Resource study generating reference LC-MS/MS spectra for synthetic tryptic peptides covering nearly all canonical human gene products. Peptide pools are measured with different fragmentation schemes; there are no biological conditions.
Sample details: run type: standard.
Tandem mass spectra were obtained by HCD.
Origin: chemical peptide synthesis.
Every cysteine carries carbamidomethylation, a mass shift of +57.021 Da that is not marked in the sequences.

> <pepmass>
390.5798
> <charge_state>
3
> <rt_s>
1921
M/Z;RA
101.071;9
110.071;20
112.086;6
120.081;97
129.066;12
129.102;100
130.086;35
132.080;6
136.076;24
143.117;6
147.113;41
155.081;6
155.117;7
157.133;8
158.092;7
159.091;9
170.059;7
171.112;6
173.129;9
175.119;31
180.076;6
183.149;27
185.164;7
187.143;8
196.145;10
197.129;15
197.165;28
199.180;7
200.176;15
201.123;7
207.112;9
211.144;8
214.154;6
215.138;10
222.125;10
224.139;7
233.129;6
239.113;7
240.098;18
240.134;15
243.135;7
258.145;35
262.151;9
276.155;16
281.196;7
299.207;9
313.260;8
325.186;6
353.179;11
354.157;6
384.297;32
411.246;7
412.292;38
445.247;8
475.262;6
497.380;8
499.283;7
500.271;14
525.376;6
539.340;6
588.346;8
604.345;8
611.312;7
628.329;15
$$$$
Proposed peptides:
  KVALIQQLEK [0.99]
Modifications: none
Molecular formula: C53H96N14O15
Monoisotopic mass: 1168.7180 Da
Precursor error: -0.3 ppm
Explained intensity: 41%
Bonds covered: 5 of 9
Neutral mass: 1168.718 Da
Residues the ladder does not order: K1-A3, Q6-L8
What each peak is: y1 147.113, y2 276.155, b3 299.207, b4 412.292, b5 525.376, y1-H2O 129.102, y1-NH3 130.086, y2-H2O 258.145, y4-H2O 499.283, y4-NH3 500.271, y5-NH3 628.329, b2-NH3 211.144, b3-H2O 281.196, a2 200.176, a4 384.297, a5 497.380, Imm-Q 101.071